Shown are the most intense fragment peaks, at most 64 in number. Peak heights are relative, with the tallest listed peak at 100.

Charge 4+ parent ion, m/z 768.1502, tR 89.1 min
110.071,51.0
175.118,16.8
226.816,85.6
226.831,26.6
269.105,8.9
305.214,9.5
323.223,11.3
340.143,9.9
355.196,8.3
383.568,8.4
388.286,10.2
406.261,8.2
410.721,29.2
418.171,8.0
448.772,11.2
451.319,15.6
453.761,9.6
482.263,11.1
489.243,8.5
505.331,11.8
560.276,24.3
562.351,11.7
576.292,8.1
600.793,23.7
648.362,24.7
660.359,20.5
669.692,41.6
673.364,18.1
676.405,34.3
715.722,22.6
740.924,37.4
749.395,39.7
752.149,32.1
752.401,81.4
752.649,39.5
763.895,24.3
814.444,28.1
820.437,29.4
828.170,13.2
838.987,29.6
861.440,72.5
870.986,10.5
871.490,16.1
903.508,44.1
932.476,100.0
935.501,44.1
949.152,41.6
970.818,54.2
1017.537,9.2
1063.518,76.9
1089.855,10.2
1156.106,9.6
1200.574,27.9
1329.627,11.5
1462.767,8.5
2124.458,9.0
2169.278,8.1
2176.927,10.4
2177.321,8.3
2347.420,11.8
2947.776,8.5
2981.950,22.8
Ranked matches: {"[+304.2071]-TVEDAVK[+304.2071]EM[+15.9949]LEHMASTLAQGER": 0.99}
Modifications: a TMTpro tag on the N-terminus, a TMTpro tag on K7 and oxidation on M9
Calculated monoisotopic mass: 3068.5768 Da
Mass error: -1.7 ppm
Share of listed intensity explained: 61%
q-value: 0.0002
Marked peaks: [(175.118, "y1"), (489.243, "y4"), (560.276, "y5"), (673.364, "y6"), (861.440, "y8"), (932.476, "y9"), (1063.518, "y10"), (1200.574, "y11"), (600.793, "y11^2"), (1329.627, "y12"), (406.261, "b1"), (505.331, "b2"), (749.395, "b4"), (820.437, "b5"), (676.405, "b7^2"), (740.924, "b8^2"), (814.444, "b9^2"), (870.986, "b10^2"), (935.501, "b11^2"), (669.692, "b12^3"), (752.149, "p-CH4SO^4"), (763.895, "p-NH3^4"), (269.105, "int. HM"), (340.143, "int. HMA"), (562.351, "int. K[+304.2071]E"), (110.071, "H immonium"), (305.214, "cleaved tag"), (752.401, "p-CH4SO^4 13C"), (752.649, "p-CH4SO^4 13C2"), (871.490, "b10^2 13C")]

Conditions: Proteins were subjected to digestion with trypsin. The experiment used Orbitrap Fusion Lumos as its mass spectrometer.